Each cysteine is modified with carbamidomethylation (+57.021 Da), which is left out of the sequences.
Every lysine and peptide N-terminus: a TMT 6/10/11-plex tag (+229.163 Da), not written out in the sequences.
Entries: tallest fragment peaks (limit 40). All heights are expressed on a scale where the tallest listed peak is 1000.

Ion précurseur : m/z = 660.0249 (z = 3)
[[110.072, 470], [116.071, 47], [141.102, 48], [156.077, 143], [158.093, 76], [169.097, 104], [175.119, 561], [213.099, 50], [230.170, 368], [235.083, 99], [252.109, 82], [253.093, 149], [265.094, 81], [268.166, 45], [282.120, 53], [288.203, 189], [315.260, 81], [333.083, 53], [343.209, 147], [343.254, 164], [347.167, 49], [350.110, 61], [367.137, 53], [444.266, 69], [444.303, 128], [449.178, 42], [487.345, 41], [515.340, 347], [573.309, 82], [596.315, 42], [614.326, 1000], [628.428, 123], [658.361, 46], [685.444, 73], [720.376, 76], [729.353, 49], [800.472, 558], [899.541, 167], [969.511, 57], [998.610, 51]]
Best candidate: ITAIGDVVNHDPAVGDR (99%)
Modifications: only the fixed ones
Formula: C82[13C]4H141N24[15N]O28
Intensity explained: 79%
Bonds covered: 12 of 16
From protein: Glycogen phosphorylase, muscle form (Pygm, Q9WUB3)
Protein positions: 624-640
Taxon: Mus musculus
Measured neutral mass: 1977.053 Da
Ion assignments: 110.072 H immonium, 141.102 int. PA-28, 158.093 y1-17, 169.097 int. PA, 175.119 y1, 230.170 whole tag, 252.109 int. NH, 253.093 int. HD, 268.166 int. PAV, 315.260 a1, 343.254 b1, 347.167 y3, 367.137 int. NHD, 444.303 b2, 487.345 a3, 515.340 b3, 596.315 y6-18, 614.326 y6, 628.428 b4, 685.444 b5, 729.353 y7, 800.472 b6, 899.541 b7, 998.610 b8

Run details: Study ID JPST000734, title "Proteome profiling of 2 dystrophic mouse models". Sample from Mus musculus. Protease for the digest: trypsin. Instrument: Q Exactive, HCD.